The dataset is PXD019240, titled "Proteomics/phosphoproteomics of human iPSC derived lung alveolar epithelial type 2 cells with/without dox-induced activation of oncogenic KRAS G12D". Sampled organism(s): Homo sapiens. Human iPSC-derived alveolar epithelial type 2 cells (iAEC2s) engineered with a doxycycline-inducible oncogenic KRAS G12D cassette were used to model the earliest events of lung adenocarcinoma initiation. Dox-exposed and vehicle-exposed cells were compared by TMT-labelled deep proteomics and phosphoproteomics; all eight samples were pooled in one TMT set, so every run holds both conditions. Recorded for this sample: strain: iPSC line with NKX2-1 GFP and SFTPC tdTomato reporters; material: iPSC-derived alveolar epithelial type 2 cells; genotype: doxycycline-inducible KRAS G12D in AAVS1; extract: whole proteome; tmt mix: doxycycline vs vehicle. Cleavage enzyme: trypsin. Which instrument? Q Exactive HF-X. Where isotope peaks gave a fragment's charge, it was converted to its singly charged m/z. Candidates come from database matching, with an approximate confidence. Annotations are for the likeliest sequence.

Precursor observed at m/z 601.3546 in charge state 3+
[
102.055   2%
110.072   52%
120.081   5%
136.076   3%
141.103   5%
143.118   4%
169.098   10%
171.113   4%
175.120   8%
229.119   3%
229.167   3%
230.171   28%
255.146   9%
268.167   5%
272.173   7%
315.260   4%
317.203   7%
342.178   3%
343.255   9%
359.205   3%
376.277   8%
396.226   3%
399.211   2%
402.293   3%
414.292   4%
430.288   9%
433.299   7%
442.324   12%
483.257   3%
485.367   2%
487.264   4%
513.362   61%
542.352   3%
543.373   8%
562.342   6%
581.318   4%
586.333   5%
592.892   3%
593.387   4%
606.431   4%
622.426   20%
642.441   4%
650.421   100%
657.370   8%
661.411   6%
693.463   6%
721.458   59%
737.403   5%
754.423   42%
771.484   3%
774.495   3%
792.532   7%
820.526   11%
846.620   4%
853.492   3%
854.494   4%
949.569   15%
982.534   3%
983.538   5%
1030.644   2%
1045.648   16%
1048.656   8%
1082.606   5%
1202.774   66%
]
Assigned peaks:
102.055 immonium E
110.072 immonium H
141.103 int. PA-CO
143.118 int. VA-CO
169.098 int. PA
171.113 int. VA
175.120 y1
229.119 int. VE
230.171 whole tag
255.146 y2-NH3
268.167 int. VPA
272.173 y2
315.260 a1
342.178 y3-NH3
343.255 b1
359.205 y3
396.226 int. PAVQ
442.324 b2
483.257 y9-NH3++
485.367 a3
487.264 y4
513.362 b3
586.333 y5
622.426 a4
650.421 b4
657.370 y6
693.463 a5
721.458 b5
737.403 y7-NH3
754.423 y7
792.532 a6
820.526 b6
853.492 y8
949.569 b7
982.534 y9
Putative peptide: (+229.16)-IVAHAVEVPAVQSPR [high, 99%]
Mods: a TMT 6/10/11-plex tag on the N-terminus
Calculated mass: 1801.0413 Da
Error: +0.4 ppm
Backbone bonds with an ion: 14 of 14
Source protein: Sororin (CDCA5, Q96FF9)
Protein's organism: Homo sapiens
Precursor neutral mass: 1801.042 Da